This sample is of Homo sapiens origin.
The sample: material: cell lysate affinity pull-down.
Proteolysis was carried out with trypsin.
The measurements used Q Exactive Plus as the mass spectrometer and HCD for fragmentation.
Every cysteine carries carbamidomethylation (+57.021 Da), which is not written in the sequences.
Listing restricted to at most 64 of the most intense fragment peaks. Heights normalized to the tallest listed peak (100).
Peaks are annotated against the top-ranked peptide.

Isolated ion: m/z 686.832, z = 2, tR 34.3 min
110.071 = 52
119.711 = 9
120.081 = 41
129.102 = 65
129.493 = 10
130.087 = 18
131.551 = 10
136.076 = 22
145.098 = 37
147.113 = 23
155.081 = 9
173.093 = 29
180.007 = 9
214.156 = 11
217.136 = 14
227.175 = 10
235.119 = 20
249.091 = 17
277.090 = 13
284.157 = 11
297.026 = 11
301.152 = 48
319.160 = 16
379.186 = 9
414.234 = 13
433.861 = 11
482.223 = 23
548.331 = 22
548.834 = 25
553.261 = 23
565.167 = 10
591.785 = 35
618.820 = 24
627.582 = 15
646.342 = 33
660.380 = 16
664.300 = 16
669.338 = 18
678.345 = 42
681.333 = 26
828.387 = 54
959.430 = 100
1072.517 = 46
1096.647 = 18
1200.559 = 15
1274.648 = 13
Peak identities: 147.11: y1 | 319.16: y3 | 482.22: y4 | 553.26: y5 | 828.39: y7 | 959.43: y8 | 1072.52: y9 | 1200.56: y10 | 173.09: b2 | 301.15: b3 | 414.23: b4 | 129.10: y1-H2O | 130.09: y1-NH3 | 664.30: y6-NH3 | 591.79: y10-H2O^2 | 155.08: b2-H2O | 145.10: a2 | 120.08: F immonium | 136.08: Y immonium
Proposed peptide: TAQIMFQAYGDK 99%
Mods: none | Molecular formula: C61H93N15O19S | Calculated mass: 1371.6493 Da | Cleavages seen: 8 of 11 | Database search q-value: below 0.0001 | Protein: Acetyl-CoA carboxylase 1 (ACACA, Q13085) | Protein's organism: Homo sapiens | Order not fixed by the main ion series: T1-A2, F6-Q7, G10-D11